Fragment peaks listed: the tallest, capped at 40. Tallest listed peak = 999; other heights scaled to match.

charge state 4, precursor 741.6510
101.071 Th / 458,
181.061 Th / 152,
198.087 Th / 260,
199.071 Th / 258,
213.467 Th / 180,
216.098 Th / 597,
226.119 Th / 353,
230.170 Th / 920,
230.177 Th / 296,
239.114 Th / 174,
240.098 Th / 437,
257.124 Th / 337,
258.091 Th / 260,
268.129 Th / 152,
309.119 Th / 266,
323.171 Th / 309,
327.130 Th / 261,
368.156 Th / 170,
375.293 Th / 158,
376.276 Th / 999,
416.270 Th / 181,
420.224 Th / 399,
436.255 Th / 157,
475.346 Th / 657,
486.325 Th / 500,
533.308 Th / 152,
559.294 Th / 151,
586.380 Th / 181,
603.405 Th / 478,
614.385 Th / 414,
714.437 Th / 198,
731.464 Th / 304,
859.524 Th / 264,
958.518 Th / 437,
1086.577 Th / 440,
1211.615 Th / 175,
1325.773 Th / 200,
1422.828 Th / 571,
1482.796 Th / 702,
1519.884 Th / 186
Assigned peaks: imm(Q) = 101.071, b2-H2O = 199.071, intact tag = 230.170, internal PPQ = 323.171, b3-H2O = 327.130, y1 = 376.276, internal PPPQ = 420.224, internal PPQL = 436.255, y2 = 475.346, internal PPPQL = 533.308, y3-NH3 = 586.380, y3 = 603.405, internal QQK[+229.1629] = 614.385, y4-NH3 = 714.437, y4 = 731.464, y5 = 859.524, b6 = 958.518, b7 = 1086.577, y9 = 1325.773, y10 = 1422.828, y11 = 1519.884
Ranking:
* [+42.0106]-SSQQQK[+229.1629]QPC[+57.0215]TPPPQLQQQQVK[+229.1629] (confidence 99%)
Modified residues: acetylation on the N-terminus, a TMT 6/10/11-plex tag on K6, carbamidomethylation on C9 and a TMT 6/10/11-plex tag on K21 | Elemental formula: C121[13C]8H213N35[15N]2O40S | Calculated monoisotopic mass: 2962.5700 Da | Precursor error: +1.6 ppm | Explained intensity: 60% | Bond coverage: 10 of 20 | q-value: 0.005 | Precursor neutral mass: 2962.575 Da

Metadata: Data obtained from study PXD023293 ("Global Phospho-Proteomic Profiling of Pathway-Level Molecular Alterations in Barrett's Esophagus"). Taxonomy: Homo sapiens. enzyme=trypsin. Acquired on Q Exactive HF-X. Fragment m/z values are singly charged equivalents where a charge could be assigned, and as recorded otherwise.